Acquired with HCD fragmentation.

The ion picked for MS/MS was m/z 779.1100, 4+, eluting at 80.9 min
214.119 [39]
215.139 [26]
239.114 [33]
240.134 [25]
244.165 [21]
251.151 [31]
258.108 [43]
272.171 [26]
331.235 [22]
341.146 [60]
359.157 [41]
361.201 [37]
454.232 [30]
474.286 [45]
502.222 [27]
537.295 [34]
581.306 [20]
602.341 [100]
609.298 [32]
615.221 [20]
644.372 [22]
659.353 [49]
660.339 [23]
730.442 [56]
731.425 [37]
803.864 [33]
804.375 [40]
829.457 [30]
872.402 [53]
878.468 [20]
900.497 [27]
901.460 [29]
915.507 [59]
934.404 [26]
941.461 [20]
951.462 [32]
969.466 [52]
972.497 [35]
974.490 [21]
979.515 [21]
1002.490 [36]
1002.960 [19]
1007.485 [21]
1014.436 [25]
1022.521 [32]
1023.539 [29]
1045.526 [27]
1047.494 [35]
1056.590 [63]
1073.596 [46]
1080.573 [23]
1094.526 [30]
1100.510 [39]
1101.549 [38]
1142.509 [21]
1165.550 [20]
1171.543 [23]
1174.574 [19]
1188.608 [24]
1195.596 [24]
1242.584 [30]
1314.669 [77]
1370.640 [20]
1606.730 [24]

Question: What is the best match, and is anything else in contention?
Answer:
1. DAATLHTSTAMAAQHGMDDDGTGQKQIWR - 99%

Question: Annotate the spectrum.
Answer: y2 = 361.201, y3 = 474.286, y4 = 602.341, y5 = 730.442, y7 = 915.507, y9 = 1073.596, y9²⁺ = 537.295, y10 = 1188.608, y14 = 1606.730, y14²⁺ = 803.864, y15²⁺ = 872.402, b3 = 258.108, b4 = 359.157, b6 = 609.298, b10 = 969.466, b11 = 1100.510, b12 = 1171.543, b13 = 1242.584, b14 = 1370.640, b4-H2O = 341.146, b5-H2O = 454.232, b10-H2O = 951.462, a6 = 581.306, internal TL = 215.139, internal HT = 239.114, internal LH = 251.151